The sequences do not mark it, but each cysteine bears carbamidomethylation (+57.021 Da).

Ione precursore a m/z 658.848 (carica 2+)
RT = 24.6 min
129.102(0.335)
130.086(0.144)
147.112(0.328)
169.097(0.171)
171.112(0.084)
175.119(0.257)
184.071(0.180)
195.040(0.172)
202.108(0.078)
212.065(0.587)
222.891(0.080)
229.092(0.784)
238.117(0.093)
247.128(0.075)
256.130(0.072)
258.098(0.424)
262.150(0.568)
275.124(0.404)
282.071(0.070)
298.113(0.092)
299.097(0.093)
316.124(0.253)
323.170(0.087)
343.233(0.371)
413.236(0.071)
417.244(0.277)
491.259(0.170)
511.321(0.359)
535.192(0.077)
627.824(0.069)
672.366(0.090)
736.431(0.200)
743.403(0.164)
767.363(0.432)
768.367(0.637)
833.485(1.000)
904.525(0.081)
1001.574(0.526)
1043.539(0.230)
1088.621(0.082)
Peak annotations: 129.102 [y1-H2O]; 130.086 [y1-NH3]; 147.112 [y1]; 169.097 [internal-PA]; 212.065 [b2-NH3]; 229.092 [b2]; 238.117 [internal-SPA-H2O]; 256.130 [internal-SPA]; 298.113 [b3-H2O]; 299.097 [b3-NH3]; 316.124 [b3]; 323.170 [internal-PPQ]; 343.233 [y3]; 417.244 [y8²⁺]; 491.259 [internal-PAPPQ]; 511.321 [y5]; 736.431 [y7]; 833.485 [y8]; 904.525 [y9]; 1001.574 [y10]
Sequence: NNSPAPPQPAPVK - near certain, 99%
Modifications: none
Calculated mass: 1315.6884 Da
Backbone bonds with an ion: 8 of 12
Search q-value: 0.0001
Protein's organism: Mus musculus
Stretches of unproven order: P7-Q8, P9-A10, P11-V12

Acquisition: Taxon: Mus musculus. Conditions of this sample: material: male germ cells; fraction: fraction 2. The protease here was trypsin. Spectra were recorded on Q Exactive HF using HCD fragmentation.